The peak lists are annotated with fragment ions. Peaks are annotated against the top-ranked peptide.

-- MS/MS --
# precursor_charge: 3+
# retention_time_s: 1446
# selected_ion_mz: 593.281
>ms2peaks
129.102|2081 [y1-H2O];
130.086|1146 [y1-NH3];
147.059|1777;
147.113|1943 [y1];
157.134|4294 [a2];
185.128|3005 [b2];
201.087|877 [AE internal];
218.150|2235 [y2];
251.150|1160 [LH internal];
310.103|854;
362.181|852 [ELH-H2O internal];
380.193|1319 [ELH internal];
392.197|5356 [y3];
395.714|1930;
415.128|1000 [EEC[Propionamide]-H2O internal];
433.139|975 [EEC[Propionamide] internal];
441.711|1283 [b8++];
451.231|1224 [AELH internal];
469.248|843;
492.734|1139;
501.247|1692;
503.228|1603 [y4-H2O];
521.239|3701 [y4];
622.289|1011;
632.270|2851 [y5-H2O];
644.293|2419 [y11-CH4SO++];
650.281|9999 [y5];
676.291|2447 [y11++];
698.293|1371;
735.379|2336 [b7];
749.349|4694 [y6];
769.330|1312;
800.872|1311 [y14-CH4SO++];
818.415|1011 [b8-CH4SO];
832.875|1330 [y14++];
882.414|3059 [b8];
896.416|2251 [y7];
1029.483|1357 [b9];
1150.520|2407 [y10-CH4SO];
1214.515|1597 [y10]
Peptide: LAELHGNM[Oxidation]FVEEC[Propionamide]AK
Conf.: 0.90
Elemental formula: C76H120N20O25S2; Source protein: NAD-dependent protein deacylase sirtuin-6 (SIRT6, Q8N6T7); Protein positions: 129-143; Observed mass: 1776.821 Da

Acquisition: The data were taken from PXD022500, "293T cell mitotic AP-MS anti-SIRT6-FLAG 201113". The specimen is from Homo sapiens. Recorded for this sample: strain: HEK293T; material: cells; treatment: paclitaxel (mitotic arrest); time: mitosis; medium: DMEM with 10% fetal bovine serum; extract: anti-FLAG immunoprecipitation, in-gel digest. The proteins underwent trypsin digestion. Measured on Q Exactive HF (HCD).